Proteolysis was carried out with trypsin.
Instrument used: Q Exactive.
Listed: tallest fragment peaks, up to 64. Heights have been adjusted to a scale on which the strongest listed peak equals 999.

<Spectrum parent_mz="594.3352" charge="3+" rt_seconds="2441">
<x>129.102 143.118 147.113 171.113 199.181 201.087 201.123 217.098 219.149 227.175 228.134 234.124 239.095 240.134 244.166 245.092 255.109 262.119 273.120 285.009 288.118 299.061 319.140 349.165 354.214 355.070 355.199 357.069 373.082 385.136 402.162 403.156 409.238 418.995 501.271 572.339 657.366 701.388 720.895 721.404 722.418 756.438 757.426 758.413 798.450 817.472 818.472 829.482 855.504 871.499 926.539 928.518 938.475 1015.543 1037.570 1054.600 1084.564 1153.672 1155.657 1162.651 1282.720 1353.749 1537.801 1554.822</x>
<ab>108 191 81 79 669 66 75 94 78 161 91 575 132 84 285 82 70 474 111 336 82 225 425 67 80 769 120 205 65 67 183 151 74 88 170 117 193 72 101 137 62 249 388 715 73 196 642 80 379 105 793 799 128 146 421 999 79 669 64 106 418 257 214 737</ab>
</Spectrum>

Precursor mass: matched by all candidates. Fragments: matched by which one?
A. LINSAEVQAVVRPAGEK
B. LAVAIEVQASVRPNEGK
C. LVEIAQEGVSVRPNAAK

A, sequence LINSAEVQAVVRPAGEK. Matches (b and y ions) = 13 for A, 1 for B and 1 for C.

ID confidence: 99%
Fragment annotation: {"y1-H2O": 129.10, "internal AV-CO": 143.12, "y1": 147.11, "internal AV": 171.11, "a2": 199.18, "internal AE": 201.09, "b2": 227.18, "internal IN": 228.13, "internal NSA-H2O": 255.11, "internal NSA": 273.12, "internal SAE": 288.12, "internal NSAE": 402.16, "y5": 501.27, "y6": 657.37, "y14 2+": 720.90, "y7": 756.44, "y8": 855.50, "y9": 926.54, "y10-NH3": 1037.57, "y10": 1054.60, "y11": 1153.67, "y12": 1282.72, "y13": 1353.75, "y15-NH3": 1537.80, "y15": 1554.82}